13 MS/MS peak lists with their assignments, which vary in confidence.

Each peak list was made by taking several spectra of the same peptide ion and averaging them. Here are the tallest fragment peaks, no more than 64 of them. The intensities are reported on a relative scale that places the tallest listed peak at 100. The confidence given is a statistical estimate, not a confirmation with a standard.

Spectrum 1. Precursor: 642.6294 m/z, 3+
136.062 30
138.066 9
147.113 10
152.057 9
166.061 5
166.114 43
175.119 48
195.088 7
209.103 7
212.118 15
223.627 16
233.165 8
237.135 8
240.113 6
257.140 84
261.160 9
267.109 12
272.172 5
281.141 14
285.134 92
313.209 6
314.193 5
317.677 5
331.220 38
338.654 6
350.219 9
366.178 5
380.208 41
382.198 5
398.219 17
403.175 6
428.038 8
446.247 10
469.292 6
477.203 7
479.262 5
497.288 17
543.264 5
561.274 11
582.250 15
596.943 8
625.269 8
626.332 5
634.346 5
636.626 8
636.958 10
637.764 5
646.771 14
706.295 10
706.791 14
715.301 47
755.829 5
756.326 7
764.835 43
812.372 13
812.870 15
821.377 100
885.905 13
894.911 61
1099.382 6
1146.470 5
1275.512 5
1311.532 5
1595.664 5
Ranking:
- HFLVHETQEEDDDRR (confidence 0.99)
Peak assignments:
136.062 30 ?
138.066 9 ?
147.113 10 ?
152.057 9 ?
166.061 5 ?
166.114 43 y2 2+
175.119 48 y1
195.088 7 ?
209.103 7 ?
212.118 15 ?
223.627 16 y3 2+
233.165 8 FL-CO internal
237.135 8 VH internal
240.113 6 ?
257.140 84 a2
261.160 9 FL internal
267.109 12 HE internal
272.172 5 ?
281.141 14 y4 2+
285.134 92 b2
313.209 6 y2-H2O
314.193 5 y2-NH3
317.677 5 b5 2+
331.220 38 y2
338.654 6 y5 2+
350.219 9 LVH internal
366.178 5 VHE internal
380.208 41 b3-H2O
382.198 5 b6 2+
398.219 17 b3
403.175 6 y6 2+
428.038 8 ?
446.247 10 y3
469.292 6 a4
477.203 7 ?
479.262 5 LVHE internal
497.288 17 b4
543.264 5 y4-H2O
561.274 11 y4
582.250 15 y9 2+
596.943 8 y14 3+
625.269 8 ?
626.332 5 ?
634.346 5 b5
636.626 8 precursor-H2O 3+
636.958 10 precursor-NH3 3+
637.764 5 y10-H2O 2+
646.771 14 y10 2+
706.295 10 y11-H2O 2+
706.791 14 y11-NH3 2+
715.301 47 y11 2+
755.829 5 y12-H2O 2+
756.326 7 y12-NH3 2+
764.835 43 y12 2+
812.372 13 y13-H2O 2+
812.870 15 y13-NH3 2+
821.377 100 y13 2+
885.905 13 y14-H2O 2+
894.911 61 y14 2+
1099.382 6 ?
1146.470 5 y9-NH3
1275.512 5 y10-NH3
1311.532 5 ?
1595.664 5 b13

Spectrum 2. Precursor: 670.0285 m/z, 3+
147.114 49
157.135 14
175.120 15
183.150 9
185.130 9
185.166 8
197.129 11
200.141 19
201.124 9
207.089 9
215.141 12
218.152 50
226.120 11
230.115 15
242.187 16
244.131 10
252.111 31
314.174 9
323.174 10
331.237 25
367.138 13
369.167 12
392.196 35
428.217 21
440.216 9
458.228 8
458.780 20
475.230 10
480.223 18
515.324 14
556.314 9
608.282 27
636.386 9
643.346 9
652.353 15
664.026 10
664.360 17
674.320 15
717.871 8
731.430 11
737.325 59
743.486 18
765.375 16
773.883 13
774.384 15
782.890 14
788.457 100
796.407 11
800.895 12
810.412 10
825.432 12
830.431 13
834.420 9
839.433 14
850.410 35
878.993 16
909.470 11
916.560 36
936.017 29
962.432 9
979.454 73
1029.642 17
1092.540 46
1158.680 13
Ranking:
- HNDLQELELKGGETILAK (confidence 0.99)
Peak assignments:
147.114 49 y1
157.135 14 LA-CO internal
175.120 15 ?
183.150 9 ?
185.130 9 LA internal
185.166 8 ?
197.129 11 TI-H2O internal
200.141 19 y2-H2O
201.124 9 y2-NH3
207.089 9 ?
215.141 12 TI internal
218.152 50 y2
226.120 11 ?
230.115 15 ?
242.187 16 LK internal
244.131 10 ?
252.111 31 b2
314.174 9 ?
323.174 10 ?
331.237 25 y3
367.138 13 b3
369.167 12 b6 2+
392.196 35 ?
428.217 21 ?
440.216 9 ?
458.228 8 ?
458.780 20 y9 2+
475.230 10 ?
480.223 18 b4
515.324 14 y10 2+
556.314 9 ?
608.282 27 b5
636.386 9 y12 2+
643.346 9 ?
652.353 15 ?
664.026 10 precursor-H2O 3+
664.360 17 precursor-NH3 3+
674.320 15 ?
717.871 8 ?
731.430 11 y7
737.325 59 b6
743.486 18 ?
765.375 16 ?
773.883 13 b14-H2O 2+
774.384 15 b14-H2O 2+ iso1
782.890 14 b14 2+
788.457 100 y8
796.407 11 ?
800.895 12 ?
810.412 10 ?
825.432 12 ?
830.431 13 b15-H2O 2+
834.420 9 ?
839.433 14 b15 2+
850.410 35 b7
878.993 16 y16 2+
909.470 11 ?
916.560 36 y9
936.017 29 y17 2+
962.432 9 b8-NH3
979.454 73 b8
1029.642 17 y10
1092.540 46 b9
1158.680 13 y11

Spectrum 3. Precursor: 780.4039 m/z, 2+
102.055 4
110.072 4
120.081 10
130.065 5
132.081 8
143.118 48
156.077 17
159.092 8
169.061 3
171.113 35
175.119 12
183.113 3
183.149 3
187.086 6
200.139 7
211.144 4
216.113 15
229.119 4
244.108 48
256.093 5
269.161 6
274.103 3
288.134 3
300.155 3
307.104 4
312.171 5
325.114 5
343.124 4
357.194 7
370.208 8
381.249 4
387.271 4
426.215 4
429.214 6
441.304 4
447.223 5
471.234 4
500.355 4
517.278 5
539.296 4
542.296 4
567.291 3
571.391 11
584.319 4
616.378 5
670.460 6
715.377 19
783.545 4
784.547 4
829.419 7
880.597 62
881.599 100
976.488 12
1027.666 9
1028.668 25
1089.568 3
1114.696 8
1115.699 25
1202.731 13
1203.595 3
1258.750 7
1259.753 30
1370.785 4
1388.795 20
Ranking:
- GWLNIFNPTFTLH (confidence 0.99)
Peak assignments:
102.055 4 ?
110.072 4 imm H
120.081 10 imm F
130.065 5 ?
132.081 8 ?
143.118 48 ?
156.077 17 y1
159.092 8 imm W
169.061 3 ?
171.113 35 ?
175.119 12 ?
183.113 3 ?
183.149 3 ?
187.086 6 ?
200.139 7 ?
211.144 4 ?
216.113 15 a2
229.119 4 ?
244.108 48 b2
256.093 5 ?
269.161 6 y2
274.103 3 ?
288.134 3 ?
300.155 3 ?
307.104 4 ?
312.171 5 ?
325.114 5 ?
343.124 4 ?
357.194 7 b3
370.208 8 y3
381.249 4 ?
387.271 4 ?
426.215 4 ?
429.214 6 ?
441.304 4 ?
447.223 5 PTFT internal
471.234 4 b4
500.355 4 ?
517.278 5 y4
539.296 4 ?
542.296 4 ?
567.291 3 b5-NH3
571.391 11 ?
584.319 4 b5
616.378 5 ?
670.460 6 ?
715.377 19 y6
783.545 4 ?
784.547 4 ?
829.419 7 y7
880.597 62 ?
881.599 100 ?
976.488 12 y8
1027.666 9 ?
1028.668 25 ?
1089.568 3 y9
1114.696 8 ?
1115.699 25 ?
1202.731 13 ?
1203.595 3 ?
1258.750 7 ?
1259.753 30 ?
1370.785 4 ?
1388.795 20 ?

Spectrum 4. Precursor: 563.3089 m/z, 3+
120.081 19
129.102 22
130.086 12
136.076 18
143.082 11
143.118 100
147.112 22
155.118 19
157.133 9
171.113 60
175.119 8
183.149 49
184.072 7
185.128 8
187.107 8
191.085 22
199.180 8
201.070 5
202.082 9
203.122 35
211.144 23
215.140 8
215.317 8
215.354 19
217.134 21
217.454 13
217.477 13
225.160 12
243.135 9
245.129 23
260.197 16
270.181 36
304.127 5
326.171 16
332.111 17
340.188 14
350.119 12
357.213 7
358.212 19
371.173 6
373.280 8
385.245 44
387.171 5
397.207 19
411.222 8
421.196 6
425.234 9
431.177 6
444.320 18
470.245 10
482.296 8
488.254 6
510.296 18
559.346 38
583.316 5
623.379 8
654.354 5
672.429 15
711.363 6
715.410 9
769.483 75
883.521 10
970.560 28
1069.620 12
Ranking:
- GLVMSMVSNPIDALLK (confidence 0.99)
Peak assignments:
120.081 19 ?
129.102 22 y1-H2O
130.086 12 y1-NH3
136.076 18 ?
143.082 11 ?
143.118 100 a2
147.112 22 y1
155.118 19 ?
157.133 9 AL-CO internal
171.113 60 b2
175.119 8 ?
183.149 49 PI-CO internal
184.072 7 SN-H2O internal
185.128 8 AL internal
187.107 8 VS internal
191.085 22 ?
199.180 8 ?
201.070 5 ?
202.082 9 SN internal
203.122 35 ?
211.144 23 PI internal
215.140 8 ?
215.317 8 ?
215.354 19 ?
217.134 21 ?
217.454 13 ?
217.477 13 ?
225.160 12 ?
243.135 9 ?
245.129 23 ?
260.197 16 y2
270.181 36 b3
304.127 5 ?
326.171 16 PID internal
332.111 17 MSM-H2O internal
340.188 14 ?
350.119 12 MSM internal
357.213 7 ?
358.212 19 ?
371.173 6 ?
373.280 8 y3
385.245 44 y7 2+
387.171 5 ?
397.207 19 PIDA internal
411.222 8 ?
421.196 6 ?
425.234 9 ?
431.177 6 ?
444.320 18 y4
470.245 10 b5-H2O
482.296 8 ?
488.254 6 b5
510.296 18 PIDAL internal
559.346 38 y5
583.316 5 ?
623.379 8 PIDALL internal
654.354 5 ?
672.429 15 y6
711.363 6 ?
715.410 9 ?
769.483 75 y7
883.521 10 y8
970.560 28 y9
1069.620 12 y10

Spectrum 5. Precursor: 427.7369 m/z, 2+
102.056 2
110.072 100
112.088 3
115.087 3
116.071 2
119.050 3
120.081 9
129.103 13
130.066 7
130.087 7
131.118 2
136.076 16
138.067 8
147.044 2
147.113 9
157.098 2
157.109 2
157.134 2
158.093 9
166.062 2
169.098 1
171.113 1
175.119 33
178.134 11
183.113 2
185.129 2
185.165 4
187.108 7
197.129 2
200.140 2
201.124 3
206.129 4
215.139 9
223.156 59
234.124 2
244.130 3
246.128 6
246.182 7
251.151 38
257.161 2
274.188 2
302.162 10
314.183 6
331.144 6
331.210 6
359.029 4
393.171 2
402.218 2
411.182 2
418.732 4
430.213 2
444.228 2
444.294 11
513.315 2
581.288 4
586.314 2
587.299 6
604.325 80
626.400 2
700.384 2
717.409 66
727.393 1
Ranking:
- HLC(+57.02)IGVR (confidence 0.99)
Peak assignments:
102.056 2 ?
110.072 100 imm H
112.088 3 imm R-NH3
115.087 3 ?
116.071 2 ?
119.050 3 ?
120.081 9 ?
129.103 13 GV-CO internal
130.066 7 ?
130.087 7 ?
131.118 2 ?
136.076 16 ?
138.067 8 ?
147.044 2 ?
147.113 9 ?
157.098 2 GV internal
157.109 2 y1-H2O
157.134 2 ?
158.093 9 y1-NH3
166.062 2 ?
169.098 1 ?
171.113 1 IG internal
175.119 33 y1
178.134 11 ?
183.113 2 ?
185.129 2 ?
185.165 4 ?
187.108 7 ?
197.129 2 ?
200.140 2 ?
201.124 3 ?
206.129 4 ?
215.139 9 ?
223.156 59 a2
234.124 2 ?
244.130 3 ?
246.128 6 ?
246.182 7 ?
251.151 38 b2
257.161 2 y2-NH3
274.188 2 y2
302.162 10 ?
314.183 6 y3-NH3
331.144 6 C(+57.02)IG internal
331.210 6 y3
359.029 4 ?
393.171 2 b3-H2O
402.218 2 ?
411.182 2 b3
418.732 4 precursor-H2O 2+
430.213 2 C(+57.02)IGV internal
444.228 2 LC(+57.02)IG internal
444.294 11 y4
513.315 2 ?
581.288 4 b5
586.314 2 ?
587.299 6 y5-NH3
604.325 80 y5
626.400 2 ?
700.384 2 y6-NH3
717.409 66 y6
727.393 1 ?

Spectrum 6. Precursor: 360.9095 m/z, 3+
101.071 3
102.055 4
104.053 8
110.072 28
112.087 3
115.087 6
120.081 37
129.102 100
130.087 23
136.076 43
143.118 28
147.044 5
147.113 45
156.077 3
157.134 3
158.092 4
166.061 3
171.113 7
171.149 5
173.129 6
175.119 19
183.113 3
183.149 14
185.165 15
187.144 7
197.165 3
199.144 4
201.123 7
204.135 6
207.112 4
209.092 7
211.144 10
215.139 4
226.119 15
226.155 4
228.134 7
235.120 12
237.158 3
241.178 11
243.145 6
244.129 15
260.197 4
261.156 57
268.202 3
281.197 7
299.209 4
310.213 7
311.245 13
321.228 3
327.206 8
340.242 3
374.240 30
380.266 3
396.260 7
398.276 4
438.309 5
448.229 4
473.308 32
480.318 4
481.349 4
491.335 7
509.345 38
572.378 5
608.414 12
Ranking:
- GLKPIVVINK (confidence 0.99)
Peak assignments:
101.071 3 ?
102.055 4 ?
104.053 8 ?
110.072 28 ?
112.087 3 ?
115.087 6 ?
120.081 37 ?
129.102 100 y1-H2O
130.087 23 y1-NH3
136.076 43 ?
143.118 28 a2
147.044 5 ?
147.113 45 y1
156.077 3 ?
157.134 3 ?
158.092 4 ?
166.061 3 ?
171.113 7 b2
171.149 5 ?
173.129 6 ?
175.119 19 ?
183.113 3 ?
183.149 14 ?
185.165 15 ?
187.144 7 ?
197.165 3 ?
199.144 4 ?
201.123 7 ?
204.135 6 ?
207.112 4 ?
209.092 7 ?
211.144 10 ?
215.139 4 ?
226.119 15 ?
226.155 4 ?
228.134 7 ?
235.120 12 ?
237.158 3 y4 2+
241.178 11 ?
243.145 6 y2-H2O
244.129 15 y2-NH3
260.197 4 ?
261.156 57 y2
268.202 3 ?
281.197 7 b3-H2O
299.209 4 b3
310.213 7 PIV internal
311.245 13 ?
321.228 3 ?
327.206 8 VIN internal
340.242 3 ?
374.240 30 y3
380.266 3 ?
396.260 7 b4
398.276 4 ?
438.309 5 KPIV internal
448.229 4 ?
473.308 32 y4
480.318 4 ?
481.349 4 a5
491.335 7 b5-H2O
509.345 38 b5
572.378 5 y5
608.414 12 b6

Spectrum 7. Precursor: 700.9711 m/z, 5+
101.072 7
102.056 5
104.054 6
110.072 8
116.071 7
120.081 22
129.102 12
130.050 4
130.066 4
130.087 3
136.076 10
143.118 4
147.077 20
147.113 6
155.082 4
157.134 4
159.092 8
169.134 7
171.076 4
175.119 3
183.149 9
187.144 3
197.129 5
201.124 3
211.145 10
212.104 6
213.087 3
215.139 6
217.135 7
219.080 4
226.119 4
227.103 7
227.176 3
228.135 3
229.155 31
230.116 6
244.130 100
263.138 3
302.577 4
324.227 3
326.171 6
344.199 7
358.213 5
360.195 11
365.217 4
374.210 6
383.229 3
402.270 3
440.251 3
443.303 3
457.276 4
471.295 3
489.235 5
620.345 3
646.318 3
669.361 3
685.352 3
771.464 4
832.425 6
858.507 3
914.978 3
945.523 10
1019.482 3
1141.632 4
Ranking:
- GITN(+0.98)EEAISTARRLMEEEGILAGISSGAAVAAALK (confidence 0.60)
Peak assignments:
101.072 7 ?
102.056 5 imm E
104.054 6 imm M
110.072 8 ?
116.071 7 ?
120.081 22 ?
129.102 12 y1-H2O
130.050 4 ?
130.066 4 ?
130.087 3 y1-NH3
136.076 10 ?
143.118 4 a2
147.077 20 ?
147.113 6 y1
155.082 4 ?
157.134 4 ?
159.092 8 ?
169.134 7 ?
171.076 4 ?
175.119 3 ?
183.149 9 ?
187.144 3 ?
197.129 5 ?
201.124 3 ?
211.145 10 ?
212.104 6 ?
213.087 3 ?
215.139 6 ?
217.135 7 ?
219.080 4 ?
226.119 4 ?
227.103 7 ?
227.176 3 ?
228.135 3 ?
229.155 31 ?
230.116 6 ?
244.130 100 ?
263.138 3 ?
302.577 4 ?
324.227 3 ?
326.171 6 ?
344.199 7 ?
358.213 5 ?
360.195 11 ?
365.217 4 ?
374.210 6 ?
383.229 3 ?
402.270 3 y4
440.251 3 ?
443.303 3 ?
457.276 4 ?
471.295 3 ?
489.235 5 ?
620.345 3 ?
646.318 3 ?
669.361 3 ?
685.352 3 ?
771.464 4 y9
832.425 6 ?
858.507 3 y10
914.978 3 ?
945.523 10 y11
1019.482 3 ?
1141.632 4 ?

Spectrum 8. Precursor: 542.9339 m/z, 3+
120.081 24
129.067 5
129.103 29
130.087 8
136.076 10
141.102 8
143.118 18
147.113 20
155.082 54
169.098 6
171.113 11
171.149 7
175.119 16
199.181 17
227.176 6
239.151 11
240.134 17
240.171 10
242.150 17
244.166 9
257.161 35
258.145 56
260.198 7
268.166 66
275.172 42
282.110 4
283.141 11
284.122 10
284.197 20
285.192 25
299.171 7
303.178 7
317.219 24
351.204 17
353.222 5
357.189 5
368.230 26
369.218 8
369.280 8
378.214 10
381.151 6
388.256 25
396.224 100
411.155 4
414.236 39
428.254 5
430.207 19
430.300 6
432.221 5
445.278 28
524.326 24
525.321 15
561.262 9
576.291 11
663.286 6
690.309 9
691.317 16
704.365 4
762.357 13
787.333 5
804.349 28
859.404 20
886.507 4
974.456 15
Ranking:
- HGGEPANFLDVGGGATK (confidence 0.90)
Peak assignments:
120.081 24 imm F
129.067 5 ?
129.103 29 y1-H2O
130.087 8 y1-NH3
136.076 10 ?
141.102 8 ?
143.118 18 ?
147.113 20 y1
155.082 54 ?
169.098 6 ?
171.113 11 ?
171.149 7 ?
175.119 16 ?
199.181 17 ?
227.176 6 ?
239.151 11 ?
240.134 17 ?
240.171 10 ?
242.150 17 ?
244.166 9 ?
257.161 35 ?
258.145 56 ?
260.198 7 ?
268.166 66 ?
275.172 42 ?
282.110 4 ?
283.141 11 ?
284.122 10 ?
284.197 20 ?
285.192 25 ?
299.171 7 ?
303.178 7 ?
317.219 24 ?
351.204 17 ?
353.222 5 ?
357.189 5 ?
368.230 26 ?
369.218 8 ?
369.280 8 ?
378.214 10 ?
381.151 6 b4
388.256 25 ?
396.224 100 ?
411.155 4 ?
414.236 39 ?
428.254 5 ?
430.207 19 ?
430.300 6 ?
432.221 5 ?
445.278 28 ?
524.326 24 ?
525.321 15 ?
561.262 9 ?
576.291 11 ?
663.286 6 b7
690.309 9 b15 2+
691.317 16 ?
704.365 4 y8
762.357 13 ?
787.333 5 ?
804.349 28 ?
859.404 20 ?
886.507 4 ?
974.456 15 ?

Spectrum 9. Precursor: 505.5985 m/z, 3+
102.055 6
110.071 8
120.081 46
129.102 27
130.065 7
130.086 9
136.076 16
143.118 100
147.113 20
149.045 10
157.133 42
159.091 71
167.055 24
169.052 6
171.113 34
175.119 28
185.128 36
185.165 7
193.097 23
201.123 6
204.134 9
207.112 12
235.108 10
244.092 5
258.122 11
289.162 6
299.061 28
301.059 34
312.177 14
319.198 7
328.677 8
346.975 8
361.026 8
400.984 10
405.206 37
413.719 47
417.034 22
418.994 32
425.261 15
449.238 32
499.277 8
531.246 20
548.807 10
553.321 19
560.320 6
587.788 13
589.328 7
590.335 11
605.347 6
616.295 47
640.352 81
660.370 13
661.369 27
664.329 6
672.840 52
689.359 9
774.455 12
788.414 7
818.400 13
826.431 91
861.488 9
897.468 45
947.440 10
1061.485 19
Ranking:
- GILGINEEEQREK (confidence 0.99)
Peak assignments:
102.055 6 imm E
110.071 8 ?
120.081 46 ?
129.102 27 y1-H2O
130.065 7 ?
130.086 9 y1-NH3
136.076 16 ?
143.118 100 a2
147.113 20 y1
149.045 10 ?
157.133 42 ?
159.091 71 ?
167.055 24 ?
169.052 6 ?
171.113 34 b2
175.119 28 ?
185.128 36 ?
185.165 7 ?
193.097 23 ?
201.123 6 ?
204.134 9 ?
207.112 12 ?
235.108 10 ?
244.092 5 ?
258.122 11 ?
289.162 6 ?
299.061 28 ?
301.059 34 ?
312.177 14 ?
319.198 7 ?
328.677 8 ?
346.975 8 ?
361.026 8 ?
400.984 10 ?
405.206 37 ?
413.719 47 ?
417.034 22 ?
418.994 32 ?
425.261 15 ?
449.238 32 ?
499.277 8 ?
531.246 20 y8 2+
548.807 10 ?
553.321 19 ?
560.320 6 y4
587.788 13 y9 2+
589.328 7 ?
590.335 11 ?
605.347 6 ?
616.295 47 y10 2+
640.352 81 ?
660.370 13 ?
661.369 27 ?
664.329 6 y11-NH3 2+
672.840 52 y11 2+
689.359 9 y5
774.455 12 ?
788.414 7 ?
818.400 13 y6
826.431 91 b8
861.488 9 ?
897.468 45 ?
947.440 10 y7
1061.485 19 y8

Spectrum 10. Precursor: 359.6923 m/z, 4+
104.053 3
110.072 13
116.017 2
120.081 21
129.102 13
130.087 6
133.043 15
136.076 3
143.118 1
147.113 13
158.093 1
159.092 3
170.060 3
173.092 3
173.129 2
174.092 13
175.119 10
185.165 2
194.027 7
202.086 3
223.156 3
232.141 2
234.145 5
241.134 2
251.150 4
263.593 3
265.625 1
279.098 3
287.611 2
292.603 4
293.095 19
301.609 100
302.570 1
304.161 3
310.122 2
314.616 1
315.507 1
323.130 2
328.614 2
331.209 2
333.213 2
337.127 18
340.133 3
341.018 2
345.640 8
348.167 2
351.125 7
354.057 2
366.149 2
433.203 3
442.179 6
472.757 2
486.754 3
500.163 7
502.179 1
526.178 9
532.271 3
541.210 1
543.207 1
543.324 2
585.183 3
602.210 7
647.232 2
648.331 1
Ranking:
- HLDKLNNHMVSK (confidence 0.90)
Peak assignments:
104.053 3 imm M
110.072 13 imm H
116.017 2 ?
120.081 21 ?
129.102 13 y1-H2O
130.087 6 y1-NH3
133.043 15 ?
136.076 3 ?
143.118 1 ?
147.113 13 y1
158.093 1 ?
159.092 3 ?
170.060 3 ?
173.092 3 ?
173.129 2 ?
174.092 13 ?
175.119 10 ?
185.165 2 ?
194.027 7 ?
202.086 3 ?
223.156 3 a2
232.141 2 ?
234.145 5 y2
241.134 2 ?
251.150 4 b2
263.593 3 ?
265.625 1 ?
279.098 3 ?
287.611 2 ?
292.603 4 ?
293.095 19 ?
301.609 100 ?
302.570 1 ?
304.161 3 ?
310.122 2 ?
314.616 1 ?
315.507 1 ?
323.130 2 ?
328.614 2 ?
331.209 2 ?
333.213 2 y3
337.127 18 ?
340.133 3 ?
341.018 2 ?
345.640 8 ?
348.167 2 b3-H2O
351.125 7 ?
354.057 2 ?
366.149 2 ?
433.203 3 ?
442.179 6 ?
472.757 2 ?
486.754 3 b8 2+
500.163 7 ?
502.179 1 ?
526.178 9 ?
532.271 3 ?
541.210 1 ?
543.207 1 ?
543.324 2 ?
585.183 3 ?
602.210 7 ?
647.232 2 ?
648.331 1 ?

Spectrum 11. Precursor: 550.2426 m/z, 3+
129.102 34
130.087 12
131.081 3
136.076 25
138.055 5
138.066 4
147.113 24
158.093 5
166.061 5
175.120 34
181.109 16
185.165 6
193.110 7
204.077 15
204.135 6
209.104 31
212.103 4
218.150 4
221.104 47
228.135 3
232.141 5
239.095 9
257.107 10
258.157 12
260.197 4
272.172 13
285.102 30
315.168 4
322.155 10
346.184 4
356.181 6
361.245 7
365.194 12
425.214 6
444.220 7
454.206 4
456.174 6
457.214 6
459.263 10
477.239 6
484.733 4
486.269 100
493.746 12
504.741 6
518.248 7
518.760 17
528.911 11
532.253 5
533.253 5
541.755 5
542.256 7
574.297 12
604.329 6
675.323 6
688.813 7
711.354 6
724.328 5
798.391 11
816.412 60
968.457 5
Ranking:
- HASASYSM(+15.99)SHDLNGR (confidence 0.99)
Peak assignments:
129.102 34 ?
130.087 12 ?
131.081 3 ?
136.076 25 imm Y
138.055 5 ?
138.066 4 ?
147.113 24 ?
158.093 5 y1-NH3
166.061 5 ?
175.120 34 y1
181.109 16 a2
185.165 6 ?
193.110 7 ?
204.077 15 ?
204.135 6 ?
209.104 31 b2
212.103 4 ?
218.150 4 ?
221.104 47 ?
228.135 3 ?
232.141 5 y2
239.095 9 ?
257.107 10 ?
258.157 12 ?
260.197 4 ?
272.172 13 ?
285.102 30 ?
315.168 4 ?
322.155 10 ?
346.184 4 y3
356.181 6 y6 2+
361.245 7 ?
365.194 12 ?
425.214 6 ?
444.220 7 ?
454.206 4 b5
456.174 6 ?
457.214 6 ?
459.263 10 ?
477.239 6 ?
484.733 4 ?
486.269 100 ?
493.746 12 ?
504.741 6 ?
518.248 7 ?
518.760 17 ?
528.911 11 precursor-CH4SO 3+
532.253 5 ?
533.253 5 ?
541.755 5 ?
542.256 7 ?
574.297 12 y5
604.329 6 ?
675.323 6 ?
688.813 7 ?
711.354 6 y6
724.328 5 ?
798.391 11 y7
816.412 60 ?
968.457 5 y9-CH4SO

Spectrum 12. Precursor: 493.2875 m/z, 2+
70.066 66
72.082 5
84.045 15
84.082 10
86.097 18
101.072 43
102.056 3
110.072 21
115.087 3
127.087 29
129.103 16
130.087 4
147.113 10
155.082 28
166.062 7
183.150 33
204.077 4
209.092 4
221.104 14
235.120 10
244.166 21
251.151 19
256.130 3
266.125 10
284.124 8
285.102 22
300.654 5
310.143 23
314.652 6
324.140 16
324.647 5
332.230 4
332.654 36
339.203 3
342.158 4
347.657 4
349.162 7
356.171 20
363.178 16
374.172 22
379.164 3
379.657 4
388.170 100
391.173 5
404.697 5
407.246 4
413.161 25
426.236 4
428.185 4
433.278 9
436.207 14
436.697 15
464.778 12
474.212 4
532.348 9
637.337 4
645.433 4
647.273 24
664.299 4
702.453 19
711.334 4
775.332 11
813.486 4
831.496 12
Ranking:
- GPEGLVTGKK (confidence 0.99)
Peak assignments:
70.066 66 imm P
72.082 5 imm V
84.045 15 imm E-H2O
84.082 10 imm K-NH3
86.097 18 imm L/I
101.072 43 ?
102.056 3 imm E
110.072 21 ?
115.087 3 ?
127.087 29 a2
129.103 16 y1-H2O
130.087 4 y1-NH3
147.113 10 y1
155.082 28 b2
166.062 7 ?
183.150 33 ?
204.077 4 ?
209.092 4 ?
221.104 14 ?
235.120 10 ?
244.166 21 ?
251.151 19 ?
256.130 3 a3
266.125 10 ?
284.124 8 b3
285.102 22 ?
300.654 5 ?
310.143 23 ?
314.652 6 ?
324.140 16 ?
324.647 5 ?
332.230 4 y3
332.654 36 ?
339.203 3 ?
342.158 4 ?
347.657 4 ?
349.162 7 ?
356.171 20 ?
363.178 16 ?
374.172 22 ?
379.164 3 ?
379.657 4 ?
388.170 100 ?
391.173 5 ?
404.697 5 ?
407.246 4 y8-H2O 2+
413.161 25 ?
426.236 4 ?
428.185 4 ?
433.278 9 y4
436.207 14 ?
436.697 15 ?
464.778 12 y9 2+
474.212 4 ?
532.348 9 y5
637.337 4 ?
645.433 4 y6
647.273 24 ?
664.299 4 ?
702.453 19 y7
711.334 4 ?
775.332 11 ?
813.486 4 y8-H2O
831.496 12 y8

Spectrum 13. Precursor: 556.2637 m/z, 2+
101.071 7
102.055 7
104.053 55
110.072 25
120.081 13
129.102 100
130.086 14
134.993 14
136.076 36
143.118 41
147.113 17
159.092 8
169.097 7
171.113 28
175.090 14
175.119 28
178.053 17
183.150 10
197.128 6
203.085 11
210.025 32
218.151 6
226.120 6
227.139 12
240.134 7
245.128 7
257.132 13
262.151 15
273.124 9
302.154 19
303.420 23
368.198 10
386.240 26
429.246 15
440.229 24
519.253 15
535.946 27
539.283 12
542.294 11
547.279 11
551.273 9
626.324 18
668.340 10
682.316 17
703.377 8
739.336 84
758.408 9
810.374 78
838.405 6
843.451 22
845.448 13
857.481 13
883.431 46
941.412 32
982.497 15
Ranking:
- GLMAGYQESR (confidence 0.99)
Peak assignments:
101.071 7 imm Q
102.055 7 imm E
104.053 55 imm M
110.072 25 ?
120.081 13 ?
129.102 100 ?
130.086 14 ?
134.993 14 ?
136.076 36 imm Y
143.118 41 a2
147.113 17 ?
159.092 8 ?
169.097 7 ?
171.113 28 b2
175.090 14 MA-CO internal
175.119 28 y1
178.053 17 ?
183.150 10 ?
197.128 6 ?
203.085 11 MA internal
210.025 32 ?
218.151 6 ?
226.120 6 ?
227.139 12 ?
240.134 7 ?
245.128 7 LM internal
257.132 13 ?
262.151 15 y2
273.124 9 ?
302.154 19 b3
303.420 23 ?
368.198 10 ?
386.240 26 ?
429.246 15 ?
440.229 24 ?
519.253 15 y4
535.946 27 ?
539.283 12 ?
542.294 11 ?
547.279 11 ?
551.273 9 ?
626.324 18 ?
668.340 10 ?
682.316 17 y5
703.377 8 ?
739.336 84 y6
758.408 9 ?
810.374 78 y7
838.405 6 ?
843.451 22 ?
845.448 13 ?
857.481 13 ?
883.431 46 ?
941.412 32 y8
982.497 15 ?

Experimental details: organism=Escherichia coli. Which fragmentation method? HCD.